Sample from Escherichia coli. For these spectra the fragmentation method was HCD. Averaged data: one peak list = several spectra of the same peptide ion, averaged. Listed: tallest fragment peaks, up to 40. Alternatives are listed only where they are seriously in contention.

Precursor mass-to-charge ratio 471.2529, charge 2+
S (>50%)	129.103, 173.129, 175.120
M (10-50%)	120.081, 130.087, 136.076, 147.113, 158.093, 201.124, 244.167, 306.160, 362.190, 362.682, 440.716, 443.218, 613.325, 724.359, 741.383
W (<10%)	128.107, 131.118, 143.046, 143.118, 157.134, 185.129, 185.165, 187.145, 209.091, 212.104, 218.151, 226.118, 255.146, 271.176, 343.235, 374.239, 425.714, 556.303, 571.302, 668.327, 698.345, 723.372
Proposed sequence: SIQGLHMR
Match confidence: 99%
Other possibilities: n/a
Mods: none
Matched intensity: 47%
Backbone bonds with an ion: 6 of 7
Source protein: Single-stranded-DNA-specific exonuclease RecJ (recJ, P21893)
Protein positions: 402-409
Stretches of unproven order: S1-I2
What each peak is:
158.09  y1-NH3
173.13  a2
175.12  y1
201.12  b2
306.16  y2
362.68  y6-NH3++
443.22  y3
556.30  y4
613.33  y5
724.36  y6-NH3
741.38  y6